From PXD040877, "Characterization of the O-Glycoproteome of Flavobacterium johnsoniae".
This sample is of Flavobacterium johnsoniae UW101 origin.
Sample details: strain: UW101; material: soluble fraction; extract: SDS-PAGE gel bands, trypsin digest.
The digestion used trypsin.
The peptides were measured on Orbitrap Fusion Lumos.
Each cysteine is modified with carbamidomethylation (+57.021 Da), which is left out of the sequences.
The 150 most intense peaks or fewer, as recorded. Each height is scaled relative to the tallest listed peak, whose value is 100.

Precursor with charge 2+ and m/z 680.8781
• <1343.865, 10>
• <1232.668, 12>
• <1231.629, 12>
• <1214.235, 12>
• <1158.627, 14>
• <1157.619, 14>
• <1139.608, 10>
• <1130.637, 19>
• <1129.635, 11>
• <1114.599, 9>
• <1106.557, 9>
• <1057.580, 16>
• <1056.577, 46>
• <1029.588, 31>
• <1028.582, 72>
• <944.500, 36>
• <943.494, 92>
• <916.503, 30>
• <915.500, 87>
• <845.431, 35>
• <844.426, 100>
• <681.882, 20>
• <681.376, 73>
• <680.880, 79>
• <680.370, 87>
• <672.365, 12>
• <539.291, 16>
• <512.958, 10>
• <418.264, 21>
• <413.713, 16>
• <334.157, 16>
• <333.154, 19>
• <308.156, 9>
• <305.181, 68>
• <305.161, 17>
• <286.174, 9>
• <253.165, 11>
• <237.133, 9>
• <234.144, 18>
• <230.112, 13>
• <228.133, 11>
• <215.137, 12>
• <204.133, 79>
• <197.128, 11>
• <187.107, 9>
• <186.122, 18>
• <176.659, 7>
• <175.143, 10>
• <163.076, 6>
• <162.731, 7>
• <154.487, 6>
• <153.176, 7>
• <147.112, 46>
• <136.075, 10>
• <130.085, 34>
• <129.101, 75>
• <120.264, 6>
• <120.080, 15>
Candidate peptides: {"[+26.0157]-IRNEFTGVLTGK": "40%", "none of these": "60%"}
Neutral mass: 1359.742 Da
Labelled peaks: 120.080 imm(F), 129.101 y1-H2O, 130.085 y1-NH3, 147.112 y1, 186.122 y2-H2O, 187.107 y2-NH3, 197.128 int(LT-H2O), 204.133 y2, 215.137 int(LT), 305.181 y3, 413.713 b7-H2O²⁺, 418.264 y4, 539.291 b4, 672.365 prec-NH3²⁺, 680.880 prec²⁺, 681.376 prec²⁺ 13C, 681.882 prec²⁺ 13C2, 844.426 b7, 845.431 b7 13C, 915.500 a8, 916.503 a8 13C, 943.494 b8, 944.500 b8 13C, 1028.582 a9, 1029.588 a9 13C, 1056.577 b9, 1057.580 b9 13C, 1129.635 a10, 1139.608 b10-H2O, 1157.619 b10, 1158.627 b10 13C